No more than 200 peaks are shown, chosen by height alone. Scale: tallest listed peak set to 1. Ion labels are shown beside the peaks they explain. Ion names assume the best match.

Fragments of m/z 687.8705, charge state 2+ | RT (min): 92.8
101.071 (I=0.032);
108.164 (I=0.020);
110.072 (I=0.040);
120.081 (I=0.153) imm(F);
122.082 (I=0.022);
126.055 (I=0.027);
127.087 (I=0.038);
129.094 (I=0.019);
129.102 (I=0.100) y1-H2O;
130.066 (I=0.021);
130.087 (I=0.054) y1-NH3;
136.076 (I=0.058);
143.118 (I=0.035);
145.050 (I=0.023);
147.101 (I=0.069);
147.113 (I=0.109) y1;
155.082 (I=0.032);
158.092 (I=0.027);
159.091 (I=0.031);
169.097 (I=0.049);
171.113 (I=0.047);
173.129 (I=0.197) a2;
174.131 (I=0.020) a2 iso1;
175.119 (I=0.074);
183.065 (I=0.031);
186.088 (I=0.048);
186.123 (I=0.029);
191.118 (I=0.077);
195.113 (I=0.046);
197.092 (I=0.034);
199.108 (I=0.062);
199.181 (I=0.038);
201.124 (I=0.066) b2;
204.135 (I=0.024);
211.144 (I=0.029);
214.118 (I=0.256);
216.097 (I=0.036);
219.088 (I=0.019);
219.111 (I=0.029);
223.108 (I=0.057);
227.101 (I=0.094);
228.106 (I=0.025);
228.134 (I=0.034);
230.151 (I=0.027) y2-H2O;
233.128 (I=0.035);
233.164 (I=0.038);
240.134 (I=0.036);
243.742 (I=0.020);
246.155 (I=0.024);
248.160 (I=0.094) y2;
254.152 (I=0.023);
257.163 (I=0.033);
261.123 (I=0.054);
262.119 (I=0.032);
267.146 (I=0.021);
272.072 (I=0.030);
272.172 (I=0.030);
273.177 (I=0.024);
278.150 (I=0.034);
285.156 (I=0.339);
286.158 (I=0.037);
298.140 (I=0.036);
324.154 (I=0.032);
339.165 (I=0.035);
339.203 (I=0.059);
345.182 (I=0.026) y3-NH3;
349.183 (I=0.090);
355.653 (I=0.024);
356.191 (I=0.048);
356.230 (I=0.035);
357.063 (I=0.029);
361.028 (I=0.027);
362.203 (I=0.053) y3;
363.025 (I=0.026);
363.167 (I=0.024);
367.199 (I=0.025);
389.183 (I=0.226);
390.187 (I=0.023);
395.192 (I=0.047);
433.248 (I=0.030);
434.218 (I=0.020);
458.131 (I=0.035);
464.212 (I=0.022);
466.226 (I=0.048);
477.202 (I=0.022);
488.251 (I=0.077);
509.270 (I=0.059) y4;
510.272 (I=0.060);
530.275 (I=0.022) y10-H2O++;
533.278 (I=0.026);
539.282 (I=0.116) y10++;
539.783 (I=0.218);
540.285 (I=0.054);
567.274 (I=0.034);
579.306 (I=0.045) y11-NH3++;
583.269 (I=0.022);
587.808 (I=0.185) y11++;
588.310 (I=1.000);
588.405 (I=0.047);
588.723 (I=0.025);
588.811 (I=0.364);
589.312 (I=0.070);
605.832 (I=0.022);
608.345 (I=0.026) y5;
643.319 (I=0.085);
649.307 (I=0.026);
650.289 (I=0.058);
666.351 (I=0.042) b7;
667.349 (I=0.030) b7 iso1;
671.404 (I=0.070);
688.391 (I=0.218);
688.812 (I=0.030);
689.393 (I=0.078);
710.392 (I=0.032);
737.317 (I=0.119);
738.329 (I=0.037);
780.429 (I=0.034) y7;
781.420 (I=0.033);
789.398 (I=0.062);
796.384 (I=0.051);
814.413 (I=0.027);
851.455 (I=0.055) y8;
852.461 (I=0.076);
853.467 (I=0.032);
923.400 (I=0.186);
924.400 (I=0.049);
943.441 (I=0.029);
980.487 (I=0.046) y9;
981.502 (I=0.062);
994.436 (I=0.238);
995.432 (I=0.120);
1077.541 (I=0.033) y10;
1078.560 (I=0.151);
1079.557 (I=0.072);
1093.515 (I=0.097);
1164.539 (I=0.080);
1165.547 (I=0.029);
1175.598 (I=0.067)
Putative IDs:
#1 SIPPEAATVFNTK - 0.99
PTMs: none
Precursor error: +5.4 ppm
Explained intensity: 17%
Cleavages seen: 11 of 12
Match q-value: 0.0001
Source protein: Uncharacterized protein (CHLRE_10g450450v5, A0A2K3DB52)
Location: 422-434
Organism: Chlamydomonas reinhardtii
Neutral mass: 1373.726 Da

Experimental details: Taxonomy: Chlamydomonas reinhardtii. Conditions of this sample: strain: 21gr (CC-1690, mt+); genotype: wild type; material: cilia. Proteins were digested with trypsin. Instrument: Q Exactive HF (fragmentation by HCD).